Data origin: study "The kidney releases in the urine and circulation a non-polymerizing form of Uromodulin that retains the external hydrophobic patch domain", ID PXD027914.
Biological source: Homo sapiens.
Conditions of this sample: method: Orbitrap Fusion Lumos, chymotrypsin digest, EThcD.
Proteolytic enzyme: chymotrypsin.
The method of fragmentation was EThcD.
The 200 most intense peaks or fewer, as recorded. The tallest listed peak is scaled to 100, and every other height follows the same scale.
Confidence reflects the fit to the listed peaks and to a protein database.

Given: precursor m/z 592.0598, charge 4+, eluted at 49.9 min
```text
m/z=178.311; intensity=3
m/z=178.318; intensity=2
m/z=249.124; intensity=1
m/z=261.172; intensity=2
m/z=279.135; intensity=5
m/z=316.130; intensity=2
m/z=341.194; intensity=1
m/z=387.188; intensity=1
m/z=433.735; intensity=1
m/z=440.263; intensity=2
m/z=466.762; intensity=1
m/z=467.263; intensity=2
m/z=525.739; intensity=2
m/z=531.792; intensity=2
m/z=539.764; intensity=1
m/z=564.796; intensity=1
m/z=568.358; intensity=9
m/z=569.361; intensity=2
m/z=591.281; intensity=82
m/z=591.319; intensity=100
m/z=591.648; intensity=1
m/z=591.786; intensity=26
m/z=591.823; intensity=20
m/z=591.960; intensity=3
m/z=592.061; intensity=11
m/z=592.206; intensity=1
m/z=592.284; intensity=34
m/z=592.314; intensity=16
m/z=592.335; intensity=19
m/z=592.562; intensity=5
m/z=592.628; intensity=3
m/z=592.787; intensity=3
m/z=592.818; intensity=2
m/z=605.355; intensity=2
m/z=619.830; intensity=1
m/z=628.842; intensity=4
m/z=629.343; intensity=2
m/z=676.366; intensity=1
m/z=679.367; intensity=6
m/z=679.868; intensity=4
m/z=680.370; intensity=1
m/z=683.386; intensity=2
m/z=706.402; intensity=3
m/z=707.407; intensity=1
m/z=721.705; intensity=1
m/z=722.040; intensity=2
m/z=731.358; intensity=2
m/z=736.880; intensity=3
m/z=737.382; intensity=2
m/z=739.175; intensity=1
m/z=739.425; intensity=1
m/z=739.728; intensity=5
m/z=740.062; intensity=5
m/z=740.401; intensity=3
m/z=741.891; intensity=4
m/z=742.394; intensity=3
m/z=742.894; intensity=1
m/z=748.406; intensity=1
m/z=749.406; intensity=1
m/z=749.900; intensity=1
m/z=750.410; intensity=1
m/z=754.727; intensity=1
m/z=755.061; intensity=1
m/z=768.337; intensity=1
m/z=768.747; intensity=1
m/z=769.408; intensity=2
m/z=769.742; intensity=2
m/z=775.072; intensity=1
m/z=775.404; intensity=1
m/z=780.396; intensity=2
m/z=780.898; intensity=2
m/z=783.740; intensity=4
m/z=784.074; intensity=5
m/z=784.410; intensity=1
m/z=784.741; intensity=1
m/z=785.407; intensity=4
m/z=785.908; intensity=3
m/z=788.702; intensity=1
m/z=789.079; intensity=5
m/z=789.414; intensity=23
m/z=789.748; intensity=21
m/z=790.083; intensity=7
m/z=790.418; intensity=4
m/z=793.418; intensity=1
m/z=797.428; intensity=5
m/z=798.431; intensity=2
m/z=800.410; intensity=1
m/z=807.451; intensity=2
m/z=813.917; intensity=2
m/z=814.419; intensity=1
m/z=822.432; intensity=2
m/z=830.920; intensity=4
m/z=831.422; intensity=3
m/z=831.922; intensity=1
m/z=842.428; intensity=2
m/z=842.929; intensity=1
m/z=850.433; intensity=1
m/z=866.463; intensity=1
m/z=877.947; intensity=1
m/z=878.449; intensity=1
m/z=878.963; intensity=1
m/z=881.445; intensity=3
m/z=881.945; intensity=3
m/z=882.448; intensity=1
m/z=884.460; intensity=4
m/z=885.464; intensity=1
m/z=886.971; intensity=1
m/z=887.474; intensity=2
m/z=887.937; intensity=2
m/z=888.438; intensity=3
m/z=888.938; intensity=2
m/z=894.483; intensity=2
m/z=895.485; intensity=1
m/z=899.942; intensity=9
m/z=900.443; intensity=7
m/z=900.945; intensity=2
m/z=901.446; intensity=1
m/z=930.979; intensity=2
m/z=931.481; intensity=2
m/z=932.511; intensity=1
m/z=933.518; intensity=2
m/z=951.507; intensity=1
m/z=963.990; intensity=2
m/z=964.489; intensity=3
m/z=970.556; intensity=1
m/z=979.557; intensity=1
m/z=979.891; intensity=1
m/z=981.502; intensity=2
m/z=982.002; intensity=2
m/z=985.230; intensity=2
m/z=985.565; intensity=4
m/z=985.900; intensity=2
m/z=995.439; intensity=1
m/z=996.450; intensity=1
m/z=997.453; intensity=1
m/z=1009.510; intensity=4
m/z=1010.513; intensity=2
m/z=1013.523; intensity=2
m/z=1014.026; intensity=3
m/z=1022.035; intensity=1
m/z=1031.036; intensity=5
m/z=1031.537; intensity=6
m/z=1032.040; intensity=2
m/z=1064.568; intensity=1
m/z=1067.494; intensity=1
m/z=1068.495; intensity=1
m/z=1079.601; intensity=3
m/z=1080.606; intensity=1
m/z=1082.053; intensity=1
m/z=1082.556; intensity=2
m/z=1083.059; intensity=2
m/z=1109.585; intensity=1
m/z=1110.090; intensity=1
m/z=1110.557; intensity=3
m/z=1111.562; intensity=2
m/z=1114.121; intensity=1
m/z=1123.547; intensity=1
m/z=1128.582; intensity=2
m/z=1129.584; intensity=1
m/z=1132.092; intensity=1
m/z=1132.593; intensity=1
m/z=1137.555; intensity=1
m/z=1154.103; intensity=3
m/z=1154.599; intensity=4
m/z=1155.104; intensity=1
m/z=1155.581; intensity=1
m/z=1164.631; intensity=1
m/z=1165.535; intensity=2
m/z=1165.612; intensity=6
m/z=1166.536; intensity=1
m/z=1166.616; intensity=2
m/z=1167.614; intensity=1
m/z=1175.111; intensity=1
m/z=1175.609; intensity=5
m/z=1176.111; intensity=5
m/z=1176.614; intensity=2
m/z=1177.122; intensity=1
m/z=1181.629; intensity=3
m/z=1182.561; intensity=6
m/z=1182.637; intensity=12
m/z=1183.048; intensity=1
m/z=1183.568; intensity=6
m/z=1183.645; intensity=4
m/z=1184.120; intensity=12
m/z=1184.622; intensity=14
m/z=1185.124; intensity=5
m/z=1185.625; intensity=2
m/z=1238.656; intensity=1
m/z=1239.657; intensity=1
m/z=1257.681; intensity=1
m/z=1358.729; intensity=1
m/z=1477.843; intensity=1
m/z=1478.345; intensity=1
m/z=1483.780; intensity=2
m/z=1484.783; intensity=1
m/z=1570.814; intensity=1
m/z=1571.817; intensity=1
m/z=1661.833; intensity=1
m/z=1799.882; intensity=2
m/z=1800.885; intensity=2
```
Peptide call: SVHVKDGGSFPKTDSTTVTVRF (99%)
Mods: none
Precursor mass error: +1.1 ppm
Protein's organism: Homo sapiens
Precursor neutral mass: 2364.210 Da
Order not shown by the fragments: none
Explained peaks: y12²⁺ at 676.37, y13²⁺ at 749.90, y14²⁺ at 793.42, y16²⁺ at 850.43, z5 at 605.36, z6 at 706.40, z7 at 807.45, z8 at 894.48, z9 at 1009.51, z10 at 1110.56, z11 at 1238.66, z11²⁺ at 619.83, z13²⁺ at 741.89, z15²⁺ at 813.92, z16²⁺ at 842.43, z17²⁺ at 899.94, z18²⁺ at 963.99, z19²⁺ at 1013.52, z20²⁺ at 1082.05, z20³⁺ at 721.71, z21³⁺ at 754.73, b12 at 1239.66, c3 at 341.19, c4 at 440.26, c5 at 568.36, c6 at 683.39, c8 at 797.43, c9 at 884.46, c11 at 1128.58, c11²⁺ at 564.80, c12²⁺ at 628.84, c13²⁺ at 679.37, c14²⁺ at 736.88, c16²⁺ at 830.92, c17²⁺ at 881.45, c18²⁺ at 930.98, c19²⁺ at 981.50, c20²⁺ at 1031.04, c21³⁺ at 739.73, z6+H at 707.41, z8+H at 895.49, z9+H at 1010.51, z10+H at 1111.56, z13+H at 1483.78, z14+H at 1570.81, z17+H at 1799.88, prec⁴⁺ at 592.06, prec³⁺ at 789.08, c5 M+1 at 569.36, prec⁴⁺ M+1 at 592.31, prec⁴⁺ M+2 at 592.56, prec⁴⁺ M+3 at 592.82, c12²⁺ M+1 at 629.34, c13²⁺ M+1 at 679.87, c13²⁺ M+2 at 680.37, z20³⁺ M+1 at 722.04, c14²⁺ M+1 at 737.38, c21³⁺ M+1 at 740.06, c21³⁺ M+2 at 740.40, z13²⁺ M+1 at 742.39, z13²⁺ M+2 at 742.89, z21³⁺ M+1 at 755.06, c8 M+1 at 798.43, z15²⁺ M+1 at 814.42, c16²⁺ M+1 at 831.42, c16²⁺ M+2 at 831.92, z16²⁺ M+1 at 842.93, c17²⁺ M+1 at 881.95, c17²⁺ M+2 at 882.45, c9 M+1 at 885.46, z17²⁺ M+1 at 900.44, z17²⁺ M+2 at 900.95, z17²⁺ M+3 at 901.45, c18²⁺ M+1 at 931.48, z18²⁺ M+1 at 964.49, c19²⁺ M+1 at 982.00, z19²⁺ M+1 at 1014.03, c20²⁺ M+1 at 1031.54, c20²⁺ M+2 at 1032.04, z20²⁺ M+1 at 1082.56, z20²⁺ M+2 at 1083.06, c11 M+1 at 1129.58, z13+H M+1 at 1484.78, z14+H M+1 at 1571.82, z17+H M+1 at 1800.89